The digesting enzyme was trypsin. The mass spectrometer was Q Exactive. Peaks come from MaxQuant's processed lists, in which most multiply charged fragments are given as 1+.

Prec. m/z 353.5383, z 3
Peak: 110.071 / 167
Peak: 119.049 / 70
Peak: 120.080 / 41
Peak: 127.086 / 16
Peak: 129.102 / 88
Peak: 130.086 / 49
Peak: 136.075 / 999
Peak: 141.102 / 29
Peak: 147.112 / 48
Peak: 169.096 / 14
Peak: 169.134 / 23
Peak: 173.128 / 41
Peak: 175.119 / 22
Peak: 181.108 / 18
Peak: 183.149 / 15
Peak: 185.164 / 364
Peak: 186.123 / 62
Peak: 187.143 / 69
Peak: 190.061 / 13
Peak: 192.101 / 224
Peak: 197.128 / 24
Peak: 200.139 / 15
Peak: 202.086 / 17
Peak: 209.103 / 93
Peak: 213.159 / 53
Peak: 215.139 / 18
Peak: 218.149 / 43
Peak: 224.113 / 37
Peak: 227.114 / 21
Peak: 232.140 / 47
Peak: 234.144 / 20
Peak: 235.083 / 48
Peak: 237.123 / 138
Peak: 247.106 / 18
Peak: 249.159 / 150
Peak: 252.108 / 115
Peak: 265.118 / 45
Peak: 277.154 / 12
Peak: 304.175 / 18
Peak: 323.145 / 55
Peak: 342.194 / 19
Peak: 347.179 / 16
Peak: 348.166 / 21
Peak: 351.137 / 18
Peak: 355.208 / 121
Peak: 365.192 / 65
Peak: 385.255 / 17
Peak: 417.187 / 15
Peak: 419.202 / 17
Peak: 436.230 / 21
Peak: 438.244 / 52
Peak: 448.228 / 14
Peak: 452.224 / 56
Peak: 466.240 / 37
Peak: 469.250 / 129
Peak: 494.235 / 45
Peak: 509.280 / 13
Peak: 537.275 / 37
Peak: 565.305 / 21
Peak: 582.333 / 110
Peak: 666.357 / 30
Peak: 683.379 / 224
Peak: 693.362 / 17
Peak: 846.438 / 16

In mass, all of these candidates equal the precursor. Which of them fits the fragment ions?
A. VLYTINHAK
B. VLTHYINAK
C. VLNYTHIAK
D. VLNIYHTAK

It is A, VLYTINHAK. Matched b and y ions by option: 9 for A, 4 for B, 4 for C and 4 for D.

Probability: 99%
Peak assignments: 110.071: immonium H, 129.102: y1-H2O, 130.086: y1-NH3, 136.075: immonium Y, 147.112: y1, 181.108: internal HA-CO, 185.164: a2, 187.143: internal TI-CO, 197.128: internal TI-H2O, 200.139: y2-H2O, 209.103: internal HA, 213.159: b2, 215.139: internal TI, 218.149: y2, 224.113: internal NH-CO, 237.123: internal YT-CO, 247.106: internal YT-H2O, 249.159: internal LY-CO, 252.108: internal NH, 265.118: internal YT, 277.154: internal LY, 323.145: internal NHA, 342.194: y6++, 355.208: y3, 365.192: internal INH, 436.230: internal INHA, 452.224: y4-NH3, 466.240: internal TINH, 469.250: y4, 565.305: y5-NH3, 582.333: y5, 666.357: y6-NH3, 683.379: y6, 846.438: y7